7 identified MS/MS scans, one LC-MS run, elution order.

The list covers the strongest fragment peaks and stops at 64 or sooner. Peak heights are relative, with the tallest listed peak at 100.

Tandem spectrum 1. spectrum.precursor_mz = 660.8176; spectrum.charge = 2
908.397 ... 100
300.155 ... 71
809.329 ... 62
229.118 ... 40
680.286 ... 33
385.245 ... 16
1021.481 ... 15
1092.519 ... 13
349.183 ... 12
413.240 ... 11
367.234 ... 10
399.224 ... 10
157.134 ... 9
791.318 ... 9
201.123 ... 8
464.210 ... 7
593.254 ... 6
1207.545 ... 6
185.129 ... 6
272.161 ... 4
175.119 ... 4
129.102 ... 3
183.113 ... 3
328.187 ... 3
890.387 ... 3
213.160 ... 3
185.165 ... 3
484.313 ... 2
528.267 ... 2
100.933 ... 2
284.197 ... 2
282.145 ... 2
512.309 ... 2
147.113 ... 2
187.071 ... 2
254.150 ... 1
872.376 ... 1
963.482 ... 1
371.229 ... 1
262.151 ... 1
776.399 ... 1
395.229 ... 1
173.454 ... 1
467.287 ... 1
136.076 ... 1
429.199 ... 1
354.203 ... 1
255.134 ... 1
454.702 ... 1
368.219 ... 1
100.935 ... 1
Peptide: LDAIVESEDSSR 0.99
Fragment matches:
ion	m/z
y8	908.397
b3	300.155
y7	809.329
b2	229.118
y6	680.286
a4	385.245
y9	1021.481
y10	1092.519
y3	349.183
b4	413.240
int DAIV	399.224
int AI-CO	157.134
y7-H2O	791.318
a2	201.123
y4	464.210
y5	593.254
y11	1207.545
int AI	185.129
a3	272.161
y1	175.119
y8-H2O	890.387
int IV	213.160
int IV-CO	185.165
a5	484.313
int AIV	284.197
b3-H2O	282.145
b5	512.309
int DA	187.071
y2	262.151
b4-H2O	395.229
y8^2	454.702

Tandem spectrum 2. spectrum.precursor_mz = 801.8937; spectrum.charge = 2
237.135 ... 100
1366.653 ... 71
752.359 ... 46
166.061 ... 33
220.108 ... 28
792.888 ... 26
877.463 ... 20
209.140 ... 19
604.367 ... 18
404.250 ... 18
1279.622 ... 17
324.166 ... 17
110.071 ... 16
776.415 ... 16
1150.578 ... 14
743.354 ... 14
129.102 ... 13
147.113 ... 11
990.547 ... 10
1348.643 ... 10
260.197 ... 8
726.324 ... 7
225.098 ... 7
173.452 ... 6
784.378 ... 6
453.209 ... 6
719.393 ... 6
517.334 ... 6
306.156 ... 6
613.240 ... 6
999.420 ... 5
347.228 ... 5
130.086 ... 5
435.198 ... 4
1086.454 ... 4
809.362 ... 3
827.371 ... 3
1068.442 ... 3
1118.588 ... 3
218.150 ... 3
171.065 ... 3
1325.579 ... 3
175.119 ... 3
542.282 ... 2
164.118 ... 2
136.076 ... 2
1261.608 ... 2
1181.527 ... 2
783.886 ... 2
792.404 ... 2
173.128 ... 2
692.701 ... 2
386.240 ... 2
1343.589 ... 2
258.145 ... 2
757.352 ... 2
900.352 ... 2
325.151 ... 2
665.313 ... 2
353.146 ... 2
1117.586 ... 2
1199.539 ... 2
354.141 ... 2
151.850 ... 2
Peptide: VHSEC[Carbamidomethyl]LTGDSIGSLK 0.99
Fragment matches:
ion	m/z
b2	237.135
y13	1366.653
y14^2	752.359
precursor-H2O^2	792.888
y9	877.463
a2	209.140
y6	604.367
y4	404.250
y12	1279.622
b3	324.166
immonium H	110.071
y8	776.415
y11	1150.578
y14-H2O^2	743.354
y1-H2O	129.102
y1	147.113
y10	990.547
y13-H2O	1348.643
y2	260.197
b6	726.324
int HS	225.098
b4	453.209
y7	719.393
y5	517.334
b3-H2O	306.156
b5	613.240
b9	999.420
y3	347.228
y1-NH3	130.086
b4-H2O	435.198
b10	1086.454
b7-H2O	809.362
b7	827.371
b10-H2O	1068.442
b13-H2O	1325.579
y12-H2O	1261.608
b11-H2O	1181.527
y4-H2O	386.240
b13	1343.589
int SIG	258.145
b11	1199.539
int HSE	354.141

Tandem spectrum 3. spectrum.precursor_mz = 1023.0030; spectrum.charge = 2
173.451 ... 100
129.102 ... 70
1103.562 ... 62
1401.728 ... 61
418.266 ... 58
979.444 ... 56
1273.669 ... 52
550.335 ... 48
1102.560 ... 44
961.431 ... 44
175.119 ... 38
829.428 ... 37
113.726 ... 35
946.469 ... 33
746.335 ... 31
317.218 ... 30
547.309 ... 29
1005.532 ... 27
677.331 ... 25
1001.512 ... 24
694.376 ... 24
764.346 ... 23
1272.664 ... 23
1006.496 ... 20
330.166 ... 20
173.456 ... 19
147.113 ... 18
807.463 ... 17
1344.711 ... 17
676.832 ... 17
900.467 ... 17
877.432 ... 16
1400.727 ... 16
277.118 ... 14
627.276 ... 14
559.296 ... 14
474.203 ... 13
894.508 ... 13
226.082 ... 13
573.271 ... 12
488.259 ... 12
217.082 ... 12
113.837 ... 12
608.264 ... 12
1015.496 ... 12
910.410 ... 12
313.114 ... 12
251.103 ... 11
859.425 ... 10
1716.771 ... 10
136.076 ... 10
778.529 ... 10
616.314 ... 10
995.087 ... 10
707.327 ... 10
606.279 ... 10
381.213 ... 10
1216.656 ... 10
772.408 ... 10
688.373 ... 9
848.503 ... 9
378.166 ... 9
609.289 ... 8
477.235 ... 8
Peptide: ENSSNLGAGITTAGGGVAGNAAR 0.90
Fragment matches:
ion	m/z
y13	1102.560
y1	175.119
y10	829.428
y12	1001.512
y15	1272.664
y11	900.467
y17	1400.727
b6-H2O	627.276
y6	559.296
b2-H2O	226.082
y5	488.259
b3-H2O	313.114
y9	772.408

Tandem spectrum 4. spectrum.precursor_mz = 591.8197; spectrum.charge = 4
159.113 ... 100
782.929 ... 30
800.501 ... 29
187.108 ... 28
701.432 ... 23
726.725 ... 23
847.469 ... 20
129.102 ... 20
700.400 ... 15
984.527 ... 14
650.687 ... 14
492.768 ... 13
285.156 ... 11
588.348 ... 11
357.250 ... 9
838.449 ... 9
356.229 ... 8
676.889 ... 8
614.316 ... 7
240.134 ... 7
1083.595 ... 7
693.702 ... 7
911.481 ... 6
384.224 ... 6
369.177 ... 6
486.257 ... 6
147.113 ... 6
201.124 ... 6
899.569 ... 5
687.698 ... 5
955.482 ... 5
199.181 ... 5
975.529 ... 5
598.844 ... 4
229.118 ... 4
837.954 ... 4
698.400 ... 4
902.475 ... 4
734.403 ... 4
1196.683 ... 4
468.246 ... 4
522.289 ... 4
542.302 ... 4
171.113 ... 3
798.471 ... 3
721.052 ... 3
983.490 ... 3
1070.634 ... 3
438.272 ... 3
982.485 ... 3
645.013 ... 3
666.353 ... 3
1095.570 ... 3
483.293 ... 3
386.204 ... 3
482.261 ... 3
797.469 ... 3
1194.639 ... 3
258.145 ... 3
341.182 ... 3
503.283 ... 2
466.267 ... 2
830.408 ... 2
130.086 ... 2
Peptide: SVVEKEQPDGVIVHFGGQTPLK 0.99
Fragment matches:
ion	m/z
a2	159.113
y15^2	782.929
b2	187.108
y20^3	726.725
y8	847.469
y1-H2O	129.102
y7	700.400
y9	984.527
y18^3	650.687
y9^2	492.768
y3	357.250
y16-NH3^2	838.449
y13^2	676.889
int EK-H2O	240.134
y10	1083.595
y19^3	693.702
y17^2	911.481
int PDGV	369.177
int VEKE	486.257
y1	147.113
int VE-CO	201.124
y18^2	975.529
y11^2	598.844
int VE	229.118
y16-H2O^2	837.954
y17-H2O^2	902.475
y14^2	734.403
y11	1196.683
y15^3	522.289
y10^2	542.302
int KEQ	386.204
int PDGVI	482.261
int EK	258.145
y1-NH3	130.086
Likely interfering peptide: LGNVVLTQALR (2+, m/z 592.36): b2 171.113, b3 285.156, b4 384.224, b5 483.293, y5 588.348, y6 701.432, y7 800.501, y8 899.569, y10 1070.634

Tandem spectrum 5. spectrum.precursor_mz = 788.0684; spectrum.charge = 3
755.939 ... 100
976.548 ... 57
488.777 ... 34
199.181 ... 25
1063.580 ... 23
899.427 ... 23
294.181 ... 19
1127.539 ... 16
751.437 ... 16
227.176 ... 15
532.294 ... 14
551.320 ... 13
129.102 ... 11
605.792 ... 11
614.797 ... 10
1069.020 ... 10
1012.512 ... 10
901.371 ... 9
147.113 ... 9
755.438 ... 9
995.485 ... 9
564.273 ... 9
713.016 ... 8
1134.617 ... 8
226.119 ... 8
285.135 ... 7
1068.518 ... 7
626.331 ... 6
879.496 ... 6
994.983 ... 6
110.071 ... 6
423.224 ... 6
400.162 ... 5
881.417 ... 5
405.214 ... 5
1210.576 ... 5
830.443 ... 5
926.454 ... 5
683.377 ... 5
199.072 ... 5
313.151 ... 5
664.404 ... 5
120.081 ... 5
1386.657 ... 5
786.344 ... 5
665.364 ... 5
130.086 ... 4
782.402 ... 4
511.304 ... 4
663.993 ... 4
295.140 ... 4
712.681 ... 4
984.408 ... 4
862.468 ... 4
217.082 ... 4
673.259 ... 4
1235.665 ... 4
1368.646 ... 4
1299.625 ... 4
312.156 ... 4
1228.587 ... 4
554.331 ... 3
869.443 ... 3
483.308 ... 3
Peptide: IIFHDGSELDTASPQSIKEFK 0.99
Fragment matches:
ion	m/z
y8	976.548
y8^2	488.777
a2	199.181
y9	1063.580
b8	899.427
y2	294.181
b10	1127.539
y6	751.437
b2	227.176
y9^2	532.294
y4	551.320
y1-H2O	129.102
b11-H2O^2	605.792
b11^2	614.797
y19^2 iso1	1069.020
b9	1012.512
y1	147.113
y18^2 iso1	995.485
b10^2	564.273
y19^3 iso1	713.016
y10	1134.617
int PQ	226.119
int FH	285.135
y19^2	1068.518
b5	626.331
y7	879.496
y18^2	994.983
immonium H	110.071
y3	423.224
int FHD	400.162
b8-H2O	881.417
y3-H2O	405.214
b11-H2O	1210.576
y17^2	926.454
int PQSIKE	683.377
int SE-H2O	199.072
int SPQ	313.151
y5	664.404
immonium F	120.081
b13	1386.657
y1-NH3	130.086
precursor-NH3^3	782.402
b4	511.304
int SPQ-H2O	295.140
y19^3	712.681
y7-NH3	862.468
int SE	217.082
y11	1235.665
b13-H2O	1368.646
b12	1299.625
b11	1228.587
int PQSIK	554.331
a4	483.308

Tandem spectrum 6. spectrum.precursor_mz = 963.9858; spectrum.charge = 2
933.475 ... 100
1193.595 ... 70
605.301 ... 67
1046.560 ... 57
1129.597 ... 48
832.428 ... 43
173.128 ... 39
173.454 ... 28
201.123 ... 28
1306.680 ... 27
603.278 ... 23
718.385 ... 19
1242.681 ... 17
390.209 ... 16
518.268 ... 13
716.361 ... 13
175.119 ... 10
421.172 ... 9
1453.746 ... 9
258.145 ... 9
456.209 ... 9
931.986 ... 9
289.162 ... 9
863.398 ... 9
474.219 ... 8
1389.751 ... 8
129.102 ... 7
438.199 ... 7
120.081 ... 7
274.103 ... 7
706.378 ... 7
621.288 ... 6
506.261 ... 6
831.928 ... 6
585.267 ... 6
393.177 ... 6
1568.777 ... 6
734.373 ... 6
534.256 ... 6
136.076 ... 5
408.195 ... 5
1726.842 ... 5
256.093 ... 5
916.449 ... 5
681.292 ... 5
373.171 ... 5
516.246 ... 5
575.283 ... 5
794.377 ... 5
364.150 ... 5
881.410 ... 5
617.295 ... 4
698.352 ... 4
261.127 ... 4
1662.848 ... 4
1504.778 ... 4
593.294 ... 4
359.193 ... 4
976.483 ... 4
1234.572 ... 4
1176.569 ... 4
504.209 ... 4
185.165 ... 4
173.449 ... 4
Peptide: TVGTDFIM[Oxidation]ITNISQTNR 0.99
Fragment matches:
ion	m/z
y8	933.475
y10	1193.595
y5	605.301
y9	1046.560
y10-CH4SO	1129.597
y7	832.428
a2	173.128
b2	201.123
y11	1306.680
b6-H2O	603.278
y6	718.385
y11-CH4SO	1242.681
y3	390.209
y4	518.268
b7-H2O	716.361
y1	175.119
int GTDF	421.172
y12	1453.746
b3	258.145
b5-H2O	456.209
precursor-CH4SO^2	931.986
y2	289.162
b8-H2O	863.398
b5	474.219
y12-CH4SO	1389.751
immonium F	120.081
int GTD	274.103
a7	706.378
b6	621.288
y13	1568.777
b7	734.373
int FIM[Oxidation]	408.195
y15	1726.842
int GTD-H2O	256.093
y8-NH3	916.449
int VGTD	373.171
int TDF	364.150
b8	881.410
int IM[Oxidation]	261.127
y15-CH4SO	1662.848
y13-CH4SO	1504.778
a6	593.294
b4	359.193
b9-H2O	976.483
y10-NH3	1176.569

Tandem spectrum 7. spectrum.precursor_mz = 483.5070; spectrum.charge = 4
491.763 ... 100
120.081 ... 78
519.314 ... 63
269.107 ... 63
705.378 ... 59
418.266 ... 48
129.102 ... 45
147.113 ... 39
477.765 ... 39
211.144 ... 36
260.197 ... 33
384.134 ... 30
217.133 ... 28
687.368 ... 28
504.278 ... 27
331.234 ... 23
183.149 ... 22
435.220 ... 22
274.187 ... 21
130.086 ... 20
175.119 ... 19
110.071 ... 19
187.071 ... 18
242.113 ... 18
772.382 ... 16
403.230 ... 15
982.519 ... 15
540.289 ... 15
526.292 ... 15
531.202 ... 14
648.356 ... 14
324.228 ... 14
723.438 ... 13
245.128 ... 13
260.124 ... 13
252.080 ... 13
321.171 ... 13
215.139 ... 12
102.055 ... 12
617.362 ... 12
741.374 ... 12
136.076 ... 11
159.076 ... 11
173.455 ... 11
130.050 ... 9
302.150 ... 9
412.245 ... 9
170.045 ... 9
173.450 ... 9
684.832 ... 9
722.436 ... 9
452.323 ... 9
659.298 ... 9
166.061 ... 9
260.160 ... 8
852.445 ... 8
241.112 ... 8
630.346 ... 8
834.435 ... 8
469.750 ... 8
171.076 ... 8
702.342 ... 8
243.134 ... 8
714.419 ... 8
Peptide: MHDFKPLLPFGETSALK 0.99
Fragment matches:
ion	m/z
b8^2	491.763
immonium F	120.081
y5	519.314
b2	269.107
y7	705.378
y4	418.266
y1-H2O	129.102
y1	147.113
int PL	211.144
y2	260.197
b3	384.134
int PF-CO	217.133
y7-H2O	687.368
y3	331.234
int PL-CO	183.149
b7^2	435.220
y1-NH3	130.086
immonium H	110.071
int GE	187.071
int TSA-H2O	242.113
b8	982.519
b9^2	540.289
b4	531.202
y6	648.356
int PLL	324.228
int PF	245.128
int TSA	260.124
immonium E	102.055
int SA	159.076
int PFG	302.150
int KPLL	452.323
b5	659.298
y5^2	260.160
y8	852.445
a2	241.112
y6-H2O	630.346
y8-H2O	834.435

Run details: Organisms in this study: Sulfurospirillum multivorans and Sulfurospirillum cavolei NBRC 109482. Sample details: material: cells; extract: crude extract, short SDS gel cleanup. The proteins underwent trypsin digestion. Spectra were recorded on Orbitrap Fusion using HCD fragmentation.